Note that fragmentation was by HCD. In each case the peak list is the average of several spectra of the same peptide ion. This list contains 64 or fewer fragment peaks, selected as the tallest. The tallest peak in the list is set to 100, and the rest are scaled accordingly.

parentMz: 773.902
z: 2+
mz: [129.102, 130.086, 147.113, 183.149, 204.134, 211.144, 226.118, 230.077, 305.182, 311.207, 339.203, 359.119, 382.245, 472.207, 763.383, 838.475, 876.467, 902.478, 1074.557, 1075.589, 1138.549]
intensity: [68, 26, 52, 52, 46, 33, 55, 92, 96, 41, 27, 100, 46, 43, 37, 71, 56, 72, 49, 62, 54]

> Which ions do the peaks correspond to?
129.102: y_1-H2O, 130.086: y_1-NH3, 147.113: y_1, 204.134: y_2, 230.077: b_2, 305.182: y_3, 359.119: b_3, 472.207: b_4, 763.383: y_7, 876.467: y_8, 1075.589: y_10

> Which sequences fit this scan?
NDELAKLETLDTGK
Reliability: 0.99

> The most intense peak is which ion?
The signal at m/z 359.119 corresponds to b_3, namely the first 3 residues (NDE), charge 1+.

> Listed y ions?
y1, y2, y3, y7, y8 and y10.

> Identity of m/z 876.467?
m/z 876.467 corresponds to y_8, i.e. the last 8 residues (LETLDTGK), charge 1+.

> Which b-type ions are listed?
b2, b3 and b4.